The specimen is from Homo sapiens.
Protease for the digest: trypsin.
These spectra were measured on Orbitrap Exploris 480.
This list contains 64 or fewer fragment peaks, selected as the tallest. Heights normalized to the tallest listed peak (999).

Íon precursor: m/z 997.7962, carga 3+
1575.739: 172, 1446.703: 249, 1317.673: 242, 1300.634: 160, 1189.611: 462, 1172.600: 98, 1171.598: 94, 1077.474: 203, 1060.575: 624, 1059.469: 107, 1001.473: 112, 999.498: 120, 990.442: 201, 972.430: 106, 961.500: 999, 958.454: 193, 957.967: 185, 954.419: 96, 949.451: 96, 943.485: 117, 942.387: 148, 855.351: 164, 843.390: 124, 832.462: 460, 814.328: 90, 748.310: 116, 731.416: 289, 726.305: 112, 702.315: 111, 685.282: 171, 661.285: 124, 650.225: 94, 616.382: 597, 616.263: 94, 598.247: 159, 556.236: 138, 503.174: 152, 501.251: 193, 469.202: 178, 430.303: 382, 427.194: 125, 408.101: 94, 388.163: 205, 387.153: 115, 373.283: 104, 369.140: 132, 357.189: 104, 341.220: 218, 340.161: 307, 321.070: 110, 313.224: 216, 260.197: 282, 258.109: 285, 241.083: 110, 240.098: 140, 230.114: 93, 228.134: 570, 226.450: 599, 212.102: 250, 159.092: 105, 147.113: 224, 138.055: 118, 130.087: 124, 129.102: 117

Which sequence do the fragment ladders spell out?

At charge 3+, a precursor m/z of 997.7962 gives a neutral mass of 2990.367 Da.

Take water plus a proton (19.018) as the start and read the y series from the C-terminus:
y1 147.113: +128.095 = K
y2 260.197: +113.084 = L/I
y3 373.283: +113.086 = L/I
y4 430.303: +57.020 = G
y5 616.382: +186.079 = W
y6 731.416: +115.034 = D
y7 832.462: +101.046 = T
y8 961.500: +129.038 = E
y9 1060.575: +99.075 = V
y10 1189.611: +129.036 = E
y11 1317.673: +128.062 = Q
y12 1446.703: +129.030 = E
y13 1575.739: +129.036 = E
From: last y ion; to: whole peptide (MH+); difference: 1415.64 = an open gap

b ions in order from the N-terminus, measured from a proton (1.007):
b? 228.134: +227.127 = a gap that may be A + R, or L/I + N, or Q + V (this step gives no order)
b? 341.220: +113.086 = L/I
b? 501.251: +160.031 = C(+57.02)
b? 661.285: +160.034 = C(+57.02)
b? 748.310: +87.025 = S
b? 990.442: +242.132 = a gap that may be E + L/I, or K + N (this step gives no order)
b? 1077.474: +87.032 = S

b 1077.474 plus y 1575.739 differs from the neutral mass plus two protons by 339.17 = an open gap

Reading, N- to C-terminus: [gap 227.127]LC(cam)C(cam)S[gap 242.132]S[gap 339.17]EEQEVETDWGLLK (unresolved stretches are given as masses). Each L may be isoleucine.

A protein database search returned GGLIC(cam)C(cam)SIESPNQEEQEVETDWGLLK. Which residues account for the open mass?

227.127 = GGL (calculated 227.127)
242.132 = IE (calculated 242.127)
339.17 = PNQ (calculated 339.154)
Whole peptide: calculated 2990.364 Da, measured 2990.367.

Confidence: very high, 99%
Assignments: y1-18 at 129.102, y1-17 at 130.087, y1 at 147.113, immonium W at 159.092, int PN at 212.102, b3 at 228.134, int QE-28 at 230.114, int QE-18 at 240.098, int QE at 258.109, y2 at 260.197, a4 at 313.224, int C(cam)C(cam) at 321.070, int PNQ at 340.161, b4 at 341.220, int QEE-18 at 369.140, y3 at 373.283, int QEE at 387.153, int C(cam)C(cam)S at 408.101, int SPNQ at 427.194, y4 at 430.303, int PNQE at 469.202, b5 at 501.251, int PNQEE at 598.247, y5 at 616.382, b6 at 661.285, int PNQEEQ at 726.305, y6 at 731.416, b7 at 748.310, y7 at 832.462, b8-18 at 843.390, y8-18 at 943.485, y16-17^2 at 949.451, y16^2 at 957.967, y8 at 961.500, b9-18 at 972.430, b9 at 990.442, y17^2 at 1001.473, b10-18 at 1059.469, y9 at 1060.575, b10 at 1077.474, y10-18 at 1171.598, y10-17 at 1172.600, y10 at 1189.611, y11-17 at 1300.634, y11 at 1317.673, y12 at 1446.703, y13 at 1575.739